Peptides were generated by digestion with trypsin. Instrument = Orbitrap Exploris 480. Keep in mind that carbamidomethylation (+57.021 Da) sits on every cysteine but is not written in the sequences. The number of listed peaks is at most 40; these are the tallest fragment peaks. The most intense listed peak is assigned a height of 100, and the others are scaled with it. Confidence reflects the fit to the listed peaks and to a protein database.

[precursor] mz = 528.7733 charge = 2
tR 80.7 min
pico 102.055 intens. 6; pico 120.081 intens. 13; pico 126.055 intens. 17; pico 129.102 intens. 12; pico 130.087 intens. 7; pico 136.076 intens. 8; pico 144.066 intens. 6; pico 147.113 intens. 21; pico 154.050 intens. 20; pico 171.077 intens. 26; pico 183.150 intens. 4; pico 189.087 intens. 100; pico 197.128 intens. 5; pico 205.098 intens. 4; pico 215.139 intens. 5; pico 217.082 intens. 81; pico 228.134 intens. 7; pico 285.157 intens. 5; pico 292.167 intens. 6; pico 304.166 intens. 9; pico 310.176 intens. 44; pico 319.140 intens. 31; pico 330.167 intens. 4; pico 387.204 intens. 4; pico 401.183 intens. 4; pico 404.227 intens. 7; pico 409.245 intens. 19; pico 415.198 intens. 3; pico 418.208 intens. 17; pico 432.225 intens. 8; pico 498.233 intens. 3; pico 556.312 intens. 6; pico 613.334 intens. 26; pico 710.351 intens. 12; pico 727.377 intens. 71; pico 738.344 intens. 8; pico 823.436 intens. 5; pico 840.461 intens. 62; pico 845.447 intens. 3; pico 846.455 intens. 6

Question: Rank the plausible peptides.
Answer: SEINGFVYK (0.99)

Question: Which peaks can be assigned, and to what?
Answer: 102.055 Imm-E; 120.081 Imm-F; 129.102 y1-H2O; 130.087 y1-NH3; 136.076 Imm-Y; 147.113 y1; 189.087 a2; 205.098 internal GF; 217.082 b2; 228.134 internal IN; 285.157 internal ING; 292.167 y2-H2O; 304.166 internal GFV; 310.176 y2; 319.140 internal NGF; 330.167 b3; 409.245 y3; 418.208 internal NGFV; 432.225 internal INGF; 556.312 y4; 613.334 y5; 710.351 y6-NH3; 727.377 y6; 823.436 y7-NH3; 840.461 y7

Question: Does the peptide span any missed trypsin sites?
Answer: Zero.

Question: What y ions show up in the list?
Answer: y1, y2, y3, y4, y5, y6 and y7.